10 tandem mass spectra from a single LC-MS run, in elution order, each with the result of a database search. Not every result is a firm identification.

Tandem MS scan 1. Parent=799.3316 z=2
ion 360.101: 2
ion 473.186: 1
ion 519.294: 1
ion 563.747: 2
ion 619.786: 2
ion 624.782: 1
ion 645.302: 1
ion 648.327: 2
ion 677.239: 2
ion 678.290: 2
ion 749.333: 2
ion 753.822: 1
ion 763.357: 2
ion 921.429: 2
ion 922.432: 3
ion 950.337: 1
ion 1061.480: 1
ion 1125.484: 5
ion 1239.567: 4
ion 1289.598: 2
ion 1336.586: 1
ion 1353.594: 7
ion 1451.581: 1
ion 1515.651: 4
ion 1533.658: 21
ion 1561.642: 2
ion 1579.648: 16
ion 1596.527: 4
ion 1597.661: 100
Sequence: EDDLGM(+15.99)GTDEESKR (high, 90%)
Annotated peaks: 360.101 -> b3 | 473.186 -> b4 | 519.294 -> y4 | 619.786 -> y11^2 | 648.327 -> y5 | 677.239 -> b6 | 763.357 -> y6 | 921.429 -> y8 | 950.337 -> b9 | 1061.480 -> y10-CH4SO | 1125.484 -> y10 | 1289.598 -> y12-CH4SO | 1336.586 -> y12-NH3 | 1353.594 -> y12 | 1451.581 -> y13-NH3 | 1597.661 -> p

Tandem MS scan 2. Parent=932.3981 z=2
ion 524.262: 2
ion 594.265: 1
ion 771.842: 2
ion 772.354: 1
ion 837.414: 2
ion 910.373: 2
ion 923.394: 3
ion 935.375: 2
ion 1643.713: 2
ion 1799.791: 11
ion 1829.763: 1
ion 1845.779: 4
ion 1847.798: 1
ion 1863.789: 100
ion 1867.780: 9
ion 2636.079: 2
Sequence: YGTHYM(+15.99)EEGSLGGQYR (low, 60%)
Annotated peaks: 771.842 -> y13^2 | 837.414 -> y8 | 923.394 -> p-H2O^2 | 1643.713 -> y14 | 1863.789 -> p

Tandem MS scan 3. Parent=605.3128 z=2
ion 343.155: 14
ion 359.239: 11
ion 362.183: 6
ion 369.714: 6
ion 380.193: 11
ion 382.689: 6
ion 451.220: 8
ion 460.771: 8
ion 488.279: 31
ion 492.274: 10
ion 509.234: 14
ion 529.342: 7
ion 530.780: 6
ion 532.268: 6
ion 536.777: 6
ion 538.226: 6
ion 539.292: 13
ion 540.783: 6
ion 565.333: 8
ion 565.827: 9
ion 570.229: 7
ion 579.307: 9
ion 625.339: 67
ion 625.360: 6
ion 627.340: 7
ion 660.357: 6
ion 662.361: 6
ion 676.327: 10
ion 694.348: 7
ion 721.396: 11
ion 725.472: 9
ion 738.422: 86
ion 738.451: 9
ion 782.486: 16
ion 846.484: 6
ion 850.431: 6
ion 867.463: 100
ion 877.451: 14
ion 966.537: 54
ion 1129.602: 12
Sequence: DQVELHELAR (very high, 99%)
Annotated peaks: 343.155 -> b3 | 359.239 -> y3 | 362.183 -> internal ELH-H2O | 369.714 -> y6^2 | 380.193 -> internal ELH | 488.279 -> y4 | 509.234 -> internal ELHE | 539.292 -> y9-NH3^2 | 625.339 -> y5 | 721.396 -> y6-NH3 | 738.422 -> y6 | 850.431 -> y7-NH3 | 867.463 -> y7 | 966.537 -> y8

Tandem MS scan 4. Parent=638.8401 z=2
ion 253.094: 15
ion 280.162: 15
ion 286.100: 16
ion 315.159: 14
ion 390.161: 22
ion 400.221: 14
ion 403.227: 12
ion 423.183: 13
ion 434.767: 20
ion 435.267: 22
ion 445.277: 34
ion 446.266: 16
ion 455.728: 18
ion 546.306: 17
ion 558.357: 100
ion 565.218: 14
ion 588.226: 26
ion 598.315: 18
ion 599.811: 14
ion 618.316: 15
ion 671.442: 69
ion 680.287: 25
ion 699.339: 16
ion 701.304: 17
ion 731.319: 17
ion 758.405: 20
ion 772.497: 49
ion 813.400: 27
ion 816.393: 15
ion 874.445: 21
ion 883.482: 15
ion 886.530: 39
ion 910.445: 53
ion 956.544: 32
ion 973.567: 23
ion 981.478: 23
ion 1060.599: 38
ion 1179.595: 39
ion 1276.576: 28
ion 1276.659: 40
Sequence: DTSSNTIILQGK (very high, 99%)
Annotated peaks: 286.100 -> b3-H2O | 390.161 -> internal TSSN | 434.767 -> y8-H2O^2 | 435.267 -> y8-NH3^2 | 445.277 -> y4 | 558.357 -> y5 | 588.226 -> b6-H2O | 671.442 -> y6 | 701.304 -> b7-H2O | 772.497 -> y7 | 886.530 -> y8 | 956.544 -> y9-NH3 | 973.567 -> y9 | 1060.599 -> y10

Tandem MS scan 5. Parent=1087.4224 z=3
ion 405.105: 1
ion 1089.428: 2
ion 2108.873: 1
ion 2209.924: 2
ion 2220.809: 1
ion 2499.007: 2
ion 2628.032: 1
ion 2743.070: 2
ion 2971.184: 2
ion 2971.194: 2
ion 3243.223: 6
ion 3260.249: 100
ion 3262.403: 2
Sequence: C(+57.02)EDIDEC(+57.02)ETGTHNC(+57.02)GAELEC(+57.02)QNTAGSFR (high, 90%)
Annotated peaks: 405.105 -> b3 | 2108.873 -> y19 | 2209.924 -> y20 | 2220.809 -> b19 | 2499.007 -> y22 | 2628.032 -> y23 | 2743.070 -> y24 | 2971.184 -> y26 | 3260.249 -> p

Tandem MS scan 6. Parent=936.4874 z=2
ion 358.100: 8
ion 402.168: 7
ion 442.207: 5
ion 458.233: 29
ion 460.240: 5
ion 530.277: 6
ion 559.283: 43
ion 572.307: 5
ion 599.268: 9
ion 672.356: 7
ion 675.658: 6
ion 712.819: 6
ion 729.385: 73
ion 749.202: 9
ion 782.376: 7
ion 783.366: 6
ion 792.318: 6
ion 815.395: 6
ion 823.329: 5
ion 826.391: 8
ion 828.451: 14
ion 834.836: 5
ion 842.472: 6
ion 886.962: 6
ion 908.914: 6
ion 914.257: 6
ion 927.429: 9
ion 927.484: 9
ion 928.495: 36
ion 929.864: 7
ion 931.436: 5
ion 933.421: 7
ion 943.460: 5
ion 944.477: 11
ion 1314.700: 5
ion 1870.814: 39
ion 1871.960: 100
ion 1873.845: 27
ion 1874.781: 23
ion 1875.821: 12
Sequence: VIGTQDTEVTVGITPDAR (high, 90%)
Annotated peaks: 458.233 -> y4 | 559.283 -> y5 | 672.356 -> y6 | 729.385 -> y7 | 826.391 -> b8-H2O | 828.451 -> y8 | 886.962 -> y17^2 | 927.484 -> p-H2O^2 | 943.460 -> b9 | 1871.960 -> p

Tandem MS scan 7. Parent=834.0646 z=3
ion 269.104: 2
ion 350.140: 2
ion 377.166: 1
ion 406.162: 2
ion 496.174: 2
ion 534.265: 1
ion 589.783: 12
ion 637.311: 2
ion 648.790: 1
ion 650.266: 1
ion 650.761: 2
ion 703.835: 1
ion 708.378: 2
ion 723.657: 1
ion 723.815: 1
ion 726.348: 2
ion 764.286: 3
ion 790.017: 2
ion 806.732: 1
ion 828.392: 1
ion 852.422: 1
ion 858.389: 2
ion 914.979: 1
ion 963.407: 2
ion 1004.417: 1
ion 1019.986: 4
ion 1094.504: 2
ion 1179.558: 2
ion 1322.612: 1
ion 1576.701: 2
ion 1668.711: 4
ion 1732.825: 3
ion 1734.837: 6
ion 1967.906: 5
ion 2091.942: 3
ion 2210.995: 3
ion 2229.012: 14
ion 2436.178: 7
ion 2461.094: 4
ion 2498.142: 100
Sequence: (-17.03)-QTHLAGSSSEILDPEM(+15.99)PHDAPLR (low, 60%)
Annotated peaks: 350.140 -> b3 | 534.265 -> b5 | 589.783 -> y10^2 | 703.835 -> y12^2 | 708.378 -> y6 | 828.392 -> p-NH3^3 | 963.407 -> b10-H2O | 1094.504 -> b11 | 1322.612 -> b13
Probably mixed in: MHHQDDPSVHDHIYFFLDDK [z=3] - 269.104 -> b2 | 377.166 -> y3 | 406.162 -> b3 | 637.311 -> y5 | 1732.825 -> y14

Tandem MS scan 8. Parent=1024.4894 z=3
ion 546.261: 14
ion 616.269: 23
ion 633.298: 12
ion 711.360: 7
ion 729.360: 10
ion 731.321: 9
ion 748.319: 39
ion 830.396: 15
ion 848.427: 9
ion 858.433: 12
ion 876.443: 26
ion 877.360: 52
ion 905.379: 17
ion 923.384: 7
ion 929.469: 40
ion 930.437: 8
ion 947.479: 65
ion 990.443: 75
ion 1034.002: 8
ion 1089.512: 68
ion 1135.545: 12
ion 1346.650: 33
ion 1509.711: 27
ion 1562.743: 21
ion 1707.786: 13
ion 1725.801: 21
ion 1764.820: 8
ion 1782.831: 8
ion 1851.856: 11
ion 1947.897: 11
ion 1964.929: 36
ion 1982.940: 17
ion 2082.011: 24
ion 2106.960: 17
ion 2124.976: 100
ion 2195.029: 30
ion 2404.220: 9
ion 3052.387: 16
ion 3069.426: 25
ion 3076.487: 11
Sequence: VVTVDTNFAPFDQQYGSIVLEDSQENR (high, 90%)
Annotated peaks: 546.261 -> y4 | 616.269 -> y5-NH3 | 633.298 -> y5 | 711.360 -> b7-H2O | 748.319 -> y6 | 858.433 -> b8-H2O | 876.443 -> b8 | 877.360 -> y7 | 929.469 -> b9-H2O | 947.479 -> b9 | 990.443 -> y8 | 1089.512 -> y9 | 1346.650 -> y12 | 1509.711 -> y13 | 1562.743 -> b14 | 1707.786 -> b15-H2O | 1725.801 -> b15 | 1764.820 -> b16-H2O | 1782.831 -> b16 | 1851.856 -> b17-H2O | 1964.929 -> b18-H2O | 1982.940 -> b18 | 2082.011 -> b19 | 2106.960 -> y18-H2O | 2124.976 -> y18

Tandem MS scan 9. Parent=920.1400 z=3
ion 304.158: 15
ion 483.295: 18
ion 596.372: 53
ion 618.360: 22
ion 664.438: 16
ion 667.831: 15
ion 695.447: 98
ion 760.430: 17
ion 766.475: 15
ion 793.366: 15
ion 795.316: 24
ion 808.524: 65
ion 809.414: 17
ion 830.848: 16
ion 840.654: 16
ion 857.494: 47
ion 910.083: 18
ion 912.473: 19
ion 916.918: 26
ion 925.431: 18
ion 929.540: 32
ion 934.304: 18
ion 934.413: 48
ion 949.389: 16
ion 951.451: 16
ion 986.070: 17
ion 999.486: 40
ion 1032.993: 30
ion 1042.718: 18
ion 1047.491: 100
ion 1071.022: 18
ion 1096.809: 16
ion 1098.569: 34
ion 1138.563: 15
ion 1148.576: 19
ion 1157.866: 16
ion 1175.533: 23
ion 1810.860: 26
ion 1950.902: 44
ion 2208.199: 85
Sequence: GGAALLIVLPDAAADYTVIDDEISAER (high, 90%)
Annotated peaks: 304.158 -> y2 | 483.295 -> b6 | 596.372 -> b7 | 695.447 -> b8 | 808.524 -> b9 | 934.413 -> y8 | 1047.491 -> y9 | 1138.563 -> y21^2 | 1950.902 -> y18

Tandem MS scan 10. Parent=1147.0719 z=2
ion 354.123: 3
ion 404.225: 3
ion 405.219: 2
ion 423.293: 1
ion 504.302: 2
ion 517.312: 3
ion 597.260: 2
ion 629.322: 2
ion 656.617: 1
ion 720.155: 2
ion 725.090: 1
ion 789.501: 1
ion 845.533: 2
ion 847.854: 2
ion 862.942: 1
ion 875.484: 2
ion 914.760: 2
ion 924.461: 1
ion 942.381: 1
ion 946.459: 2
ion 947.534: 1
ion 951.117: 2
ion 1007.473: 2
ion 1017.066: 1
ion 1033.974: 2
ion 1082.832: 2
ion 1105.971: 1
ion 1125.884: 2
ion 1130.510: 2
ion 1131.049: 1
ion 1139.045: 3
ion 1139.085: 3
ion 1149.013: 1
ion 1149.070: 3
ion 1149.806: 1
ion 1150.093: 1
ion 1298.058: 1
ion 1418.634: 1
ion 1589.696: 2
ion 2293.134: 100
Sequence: AFLEVNEEGSEAAASTAVIATGR (low, 60%)
Annotated peaks: 404.225 -> y4 | 517.312 -> y5 | 875.484 -> y9 | 1418.634 -> b14 | 1589.696 -> b16-NH3 | 2293.134 -> p

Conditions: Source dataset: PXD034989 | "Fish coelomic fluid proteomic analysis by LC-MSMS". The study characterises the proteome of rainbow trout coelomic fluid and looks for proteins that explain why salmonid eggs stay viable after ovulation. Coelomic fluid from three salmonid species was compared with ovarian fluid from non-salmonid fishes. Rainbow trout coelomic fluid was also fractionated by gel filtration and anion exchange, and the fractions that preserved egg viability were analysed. Cleavage enzyme: trypsin. Analysis was carried out on timsTOF Pro.